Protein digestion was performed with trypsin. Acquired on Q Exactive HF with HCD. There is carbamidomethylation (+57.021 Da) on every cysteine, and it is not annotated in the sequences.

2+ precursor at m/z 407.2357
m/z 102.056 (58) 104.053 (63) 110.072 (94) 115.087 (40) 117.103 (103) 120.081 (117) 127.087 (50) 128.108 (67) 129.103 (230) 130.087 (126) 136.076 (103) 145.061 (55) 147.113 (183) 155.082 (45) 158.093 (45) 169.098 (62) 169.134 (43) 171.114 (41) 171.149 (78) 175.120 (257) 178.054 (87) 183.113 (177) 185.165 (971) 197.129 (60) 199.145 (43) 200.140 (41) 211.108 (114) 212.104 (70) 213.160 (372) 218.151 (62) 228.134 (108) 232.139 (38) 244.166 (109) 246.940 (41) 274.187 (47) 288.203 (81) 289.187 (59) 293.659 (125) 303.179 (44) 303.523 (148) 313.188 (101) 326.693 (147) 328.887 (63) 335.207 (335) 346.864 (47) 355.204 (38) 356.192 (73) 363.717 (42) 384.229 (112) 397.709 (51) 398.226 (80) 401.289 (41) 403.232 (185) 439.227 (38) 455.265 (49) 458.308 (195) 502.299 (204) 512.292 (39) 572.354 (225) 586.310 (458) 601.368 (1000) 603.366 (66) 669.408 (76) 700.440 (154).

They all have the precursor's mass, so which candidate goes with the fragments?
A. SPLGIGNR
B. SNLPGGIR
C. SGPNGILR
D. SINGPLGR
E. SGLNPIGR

C fits best.

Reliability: 99%
Assignments: 175.120 (y1); 288.203 (y2); 401.289 (y3); 458.308 (y4); 572.354 (y5); 669.408 (y6); 335.207 (y6^2); 363.717 (y7^2); 145.061 (b2); 158.093 (y1-NH3); 326.693 (y6-NH3^2); 355.204 (y7-NH3^2); 398.226 (precursor-H2O^2)